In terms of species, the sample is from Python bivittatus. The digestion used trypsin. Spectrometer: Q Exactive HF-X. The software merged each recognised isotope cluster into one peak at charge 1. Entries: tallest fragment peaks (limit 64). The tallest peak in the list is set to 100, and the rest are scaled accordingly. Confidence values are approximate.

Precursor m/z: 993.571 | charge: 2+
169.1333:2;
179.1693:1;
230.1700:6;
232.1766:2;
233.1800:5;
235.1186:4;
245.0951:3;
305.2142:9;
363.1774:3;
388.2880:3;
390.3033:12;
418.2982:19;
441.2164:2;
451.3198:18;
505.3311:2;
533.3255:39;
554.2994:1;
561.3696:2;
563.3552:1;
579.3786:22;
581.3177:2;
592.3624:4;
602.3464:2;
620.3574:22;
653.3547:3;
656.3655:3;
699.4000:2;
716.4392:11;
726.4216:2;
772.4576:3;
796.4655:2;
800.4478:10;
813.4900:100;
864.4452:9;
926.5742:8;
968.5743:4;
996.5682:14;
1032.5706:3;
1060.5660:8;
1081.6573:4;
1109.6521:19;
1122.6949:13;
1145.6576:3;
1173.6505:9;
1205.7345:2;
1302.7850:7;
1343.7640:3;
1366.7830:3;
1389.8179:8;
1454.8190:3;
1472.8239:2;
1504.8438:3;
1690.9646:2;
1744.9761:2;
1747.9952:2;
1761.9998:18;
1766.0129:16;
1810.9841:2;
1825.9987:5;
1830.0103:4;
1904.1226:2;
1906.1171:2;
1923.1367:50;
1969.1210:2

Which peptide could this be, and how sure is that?
[TMTpro]-IDSPM[Oxidation]PVIPHQK[TMTpro], probability 99%

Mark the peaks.
y1 = 451.3198 | y2 = 579.3786 | y3 = 716.4392 | y4 = 813.4900 | y5 = 926.5742 | y7 = 1122.6949 | y9 = 1366.7830 | b1 = 418.2982 | b2 = 533.3255 | b3 = 620.3574 | b5 = 864.4452 | b7 = 1060.5660 | b8 = 1173.6505 | y2-H2O = 561.3696 | y4-NH3 = 796.4655 | y8-CH4SO = 1205.7345 | y9-CH4SO = 1302.7850 | y10-CH4SO = 1389.8179 | y11-CH4SO = 1504.8438 | b3-H2O = 602.3464 | b4-H2O = 699.4000 | b5-CH4SO = 800.4478 | b7-CH4SO = 996.5682 | b8-CH4SO = 1109.6521 | b10-CH4SO = 1343.7640 | a1 = 390.3033 | a2 = 505.3311 | a3 = 592.3624 | a7 = 1032.5706 | a8 = 1145.6576 | int(PH) = 235.1186 | int(PM[Oxidation]) = 245.0951 | int(PHQ) = 363.1774 | int(PM[Oxidation]PV) = 441.2164 | int(PM[Oxidation]PVI) = 554.2994 | intact tag = 305.2142

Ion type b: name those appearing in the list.
b1, b2, b3, b5, b7 and b8.

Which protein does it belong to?
LIM domain-binding protein 3-like isoform X1 (LOC103060090, A0A9F5MYT2), residues 96 to 107.

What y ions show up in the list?
y1, y2, y3, y4, y5, y7 and y9.

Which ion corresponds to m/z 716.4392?
m/z 716.4392 represents y3, namely the last 3 residues (HQK), charge 1+.